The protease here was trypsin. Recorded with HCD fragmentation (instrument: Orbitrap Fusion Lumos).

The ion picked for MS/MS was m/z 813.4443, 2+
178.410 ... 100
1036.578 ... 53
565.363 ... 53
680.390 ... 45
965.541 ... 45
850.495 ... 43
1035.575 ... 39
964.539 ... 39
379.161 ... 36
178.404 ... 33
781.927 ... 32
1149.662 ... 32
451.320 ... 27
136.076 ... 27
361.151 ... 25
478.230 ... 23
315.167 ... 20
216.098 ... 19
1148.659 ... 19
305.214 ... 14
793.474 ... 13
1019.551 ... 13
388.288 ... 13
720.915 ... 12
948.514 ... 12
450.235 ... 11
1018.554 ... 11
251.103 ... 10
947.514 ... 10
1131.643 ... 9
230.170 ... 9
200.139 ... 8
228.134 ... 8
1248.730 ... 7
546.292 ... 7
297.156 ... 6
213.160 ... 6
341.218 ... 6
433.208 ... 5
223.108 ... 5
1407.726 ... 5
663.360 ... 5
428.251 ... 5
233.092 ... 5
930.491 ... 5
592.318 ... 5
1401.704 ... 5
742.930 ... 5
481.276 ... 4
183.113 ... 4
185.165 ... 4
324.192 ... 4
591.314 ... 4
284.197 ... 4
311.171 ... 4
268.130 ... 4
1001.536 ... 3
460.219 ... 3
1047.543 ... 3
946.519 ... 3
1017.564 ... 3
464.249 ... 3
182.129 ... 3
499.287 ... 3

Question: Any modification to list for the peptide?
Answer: Modified: yes (a TMTpro tag on K12).

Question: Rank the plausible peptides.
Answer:
1. YSQVLANGLDNK(tmtpro) [0.99]

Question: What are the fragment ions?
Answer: 451.320 y1, 565.363 y2, 680.390 y3, 793.474 y4, 850.495 y5, 964.539 y6, 1035.575 y7, 1148.659 y8, 251.103 b2, 379.161 b3, 478.230 b4, 591.314 b5, 663.360 y3-NH3, 946.519 y6-H2O, 947.514 y6-NH3, 1017.564 y7-H2O, 1018.554 y7-NH3, 1131.643 y8-NH3, 233.092 b2-H2O, 361.151 b3-H2O, 460.219 b4-H2O, 223.108 a2, 450.235 a4, 185.165 internal VL-CO, 200.139 internal QV-CO, 213.160 internal VL, 216.098 internal SQ, 228.134 internal QV, 284.197 internal VLA, 297.156 internal SQV-H2O, 315.167 internal SQV, 341.218 internal QVL, 428.251 internal SQVL, 136.076 Y immonium, 305.214 whole tag, 965.541 y6 iso1, 1019.551 y7-NH3 iso1

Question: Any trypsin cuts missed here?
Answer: No.

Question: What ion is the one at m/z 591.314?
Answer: m/z 591.314: b5, the first 5 residues (YSQVL), charge 1+.